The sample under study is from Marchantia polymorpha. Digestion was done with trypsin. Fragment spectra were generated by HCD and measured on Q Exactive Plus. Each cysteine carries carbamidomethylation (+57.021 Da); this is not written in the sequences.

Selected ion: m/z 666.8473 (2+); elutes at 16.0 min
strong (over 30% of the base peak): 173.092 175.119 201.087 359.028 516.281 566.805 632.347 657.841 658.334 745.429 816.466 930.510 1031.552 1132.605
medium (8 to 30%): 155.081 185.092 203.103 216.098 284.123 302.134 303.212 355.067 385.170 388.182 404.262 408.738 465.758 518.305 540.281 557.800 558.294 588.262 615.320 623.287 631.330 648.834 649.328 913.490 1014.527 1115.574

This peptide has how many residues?
A total of 12 residues.

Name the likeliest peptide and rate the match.
AETTNALNNTKR
Reliability: 99%

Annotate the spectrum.
| m/z | ion |
|---|---|
| 201.087 | b2 |
| 566.805 | y10++ |
| 930.510 | y8 |
| 745.429 | y6 |
| 816.466 | y7 |
| 632.347 | y5 |
| 173.092 | a2 |
| 1031.552 | y9 |
| 175.119 | y1 |
| 1132.605 | y10 |
| 658.334 | precursor-NH3++ |
| 516.281 | y9++ |
| 657.841 | precursor-H2O++ |
| 302.134 | b3 |
| 185.092 | internal TT-H2O |
| 385.170 | b4-H2O |
| 558.294 | y10-NH3++ |
| 913.490 | y8-NH3 |
| 465.758 | y8++ |
| 518.305 | y4 |
| 631.330 | y11++ |
| 284.123 | b3-H2O |
| 1014.527 | y9-NH3 |
| 588.262 | b6 |
| 615.320 | y5-NH3 |
| 404.262 | y3 |
| 303.212 | y2 |
| 216.098 | internal TN |
| 203.103 | internal TT |
| 1115.574 | y10-NH3 |
| 408.738 | y7++ |
| 557.800 | y10-H2O++ |
| 388.182 | internal TTNA |

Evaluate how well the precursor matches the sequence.
The calculated m/z is 666.8469, so the error is +0.5 ppm.